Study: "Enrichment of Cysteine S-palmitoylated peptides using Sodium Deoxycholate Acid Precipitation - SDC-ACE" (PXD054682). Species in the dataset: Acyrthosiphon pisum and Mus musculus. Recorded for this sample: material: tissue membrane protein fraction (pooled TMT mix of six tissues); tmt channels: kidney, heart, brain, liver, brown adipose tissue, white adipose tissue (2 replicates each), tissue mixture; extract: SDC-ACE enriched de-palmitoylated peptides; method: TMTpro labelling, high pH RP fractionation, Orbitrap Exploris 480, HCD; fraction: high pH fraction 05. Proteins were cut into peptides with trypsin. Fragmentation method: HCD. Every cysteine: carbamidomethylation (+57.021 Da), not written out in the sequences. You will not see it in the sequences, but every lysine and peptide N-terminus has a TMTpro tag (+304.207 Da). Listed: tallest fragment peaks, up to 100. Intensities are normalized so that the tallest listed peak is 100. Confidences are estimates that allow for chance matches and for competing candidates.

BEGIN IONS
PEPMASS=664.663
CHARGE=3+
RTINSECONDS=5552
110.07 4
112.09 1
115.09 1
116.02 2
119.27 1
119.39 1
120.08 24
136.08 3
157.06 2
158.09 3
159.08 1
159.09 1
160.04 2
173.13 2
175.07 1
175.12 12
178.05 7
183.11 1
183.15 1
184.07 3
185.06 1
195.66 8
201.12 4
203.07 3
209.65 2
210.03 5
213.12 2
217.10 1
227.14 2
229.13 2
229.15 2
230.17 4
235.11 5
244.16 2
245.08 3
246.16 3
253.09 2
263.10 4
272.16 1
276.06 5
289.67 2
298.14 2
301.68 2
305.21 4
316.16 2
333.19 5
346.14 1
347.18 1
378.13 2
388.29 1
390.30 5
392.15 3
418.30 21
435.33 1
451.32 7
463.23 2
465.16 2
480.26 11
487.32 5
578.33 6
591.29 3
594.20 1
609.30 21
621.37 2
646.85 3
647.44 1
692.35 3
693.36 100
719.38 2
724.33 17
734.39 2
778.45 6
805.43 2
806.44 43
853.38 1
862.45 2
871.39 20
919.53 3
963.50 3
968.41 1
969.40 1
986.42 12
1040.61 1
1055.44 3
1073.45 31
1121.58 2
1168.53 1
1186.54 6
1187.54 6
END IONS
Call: ICDLLSDFDEFSAR 0.99
Modifications: only the fixed ones; Molecular formula: C81[13C]7H135N19[15N]2O29S; Matched intensity: 81%; Backbone bonds with an ion: 13 of 13; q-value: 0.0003; From protein: Adenylosuccinate synthetase isozyme 1 (Adss1, P28650); Residues: 182-195; Order not shown by the fragments: none
Fragment assignments:
- 175.12: y1+
- 246.16: y2+
- 333.19: y3+
- 480.26: y4+
- 609.30: y5+
- 724.33: y6+
- 871.39: y7+
- 986.42: y8+
- 1073.45: y9+
- 1186.54: y10+
- 418.30: b1+
- 578.33: b2+
- 693.36: b3+
- 806.44: b4+
- 919.53: b5+
- 1121.58: b7+
- 158.09: y1-NH3+
- 229.13: y2-NH3+
- 316.16: y3-NH3+
- 463.23: y4-NH3+
- 591.29: y5-H2O+
- 853.38: y7-H2O+
- 968.41: y8-H2O+
- 969.40: y8-NH3+
- 1055.44: y9-H2O+
- 1168.53: y10-H2O+
- 390.30: a1+
- 778.45: a4+
- 159.08: internal SA
- 173.13: internal LS-CO
- 175.07: internal SD-CO
- 183.11: internal LS-H2O
- 185.06: internal SD-H2O
- 201.12: internal LS
- 203.07: internal SD
- 217.10: internal FS-H2O
- 235.11: internal FS
- 245.08: internal DE
- 263.10: internal DF
- 276.06: internal CD
- 378.13: internal DFD
- 392.15: internal FDE
- 465.16: internal SDFD
- 112.09: immonium R-NH3
- 120.08: immonium F
- 305.21: intact tag
- 1187.54: y10+ isotope